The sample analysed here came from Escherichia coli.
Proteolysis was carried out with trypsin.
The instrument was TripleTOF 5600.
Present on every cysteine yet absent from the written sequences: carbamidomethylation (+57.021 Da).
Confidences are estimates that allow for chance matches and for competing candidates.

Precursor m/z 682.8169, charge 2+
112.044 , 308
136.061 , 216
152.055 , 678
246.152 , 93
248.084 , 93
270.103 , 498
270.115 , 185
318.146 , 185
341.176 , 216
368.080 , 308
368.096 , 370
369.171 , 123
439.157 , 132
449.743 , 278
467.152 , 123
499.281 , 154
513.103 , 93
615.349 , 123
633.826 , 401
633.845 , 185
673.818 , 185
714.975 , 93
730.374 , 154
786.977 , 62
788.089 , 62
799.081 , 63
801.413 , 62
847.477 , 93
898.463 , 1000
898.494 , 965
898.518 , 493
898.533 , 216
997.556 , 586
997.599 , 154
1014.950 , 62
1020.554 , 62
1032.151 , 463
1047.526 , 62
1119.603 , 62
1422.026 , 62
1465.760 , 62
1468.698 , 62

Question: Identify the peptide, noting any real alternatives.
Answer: T[Phospho]GEVPADVAAQAR - high, 99%

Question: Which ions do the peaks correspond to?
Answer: y2 246.152, b3-H3PO4 270.103, b3 368.080, b4-H3PO4 369.171, a4 439.157, y9++ 449.743, b4 467.152, y10++ 499.281, y6 615.349, precursor-H3PO4++ 633.826, precursor-H2O++ 673.818, y7 730.374, y8 801.413, y9 898.463, y10 997.556

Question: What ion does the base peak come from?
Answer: The peak at m/z 898.463 belongs to y9, i.e. the last 9 residues (PADVAAQAR), charge 1+.

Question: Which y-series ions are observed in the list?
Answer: y2, y6, y7, y8, y9 and y10.

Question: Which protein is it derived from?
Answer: 2-iminobutanoate/2-iminopropanoate deaminase (ridA, P0AF93), residues 39 to 51.

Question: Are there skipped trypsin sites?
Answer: There are none.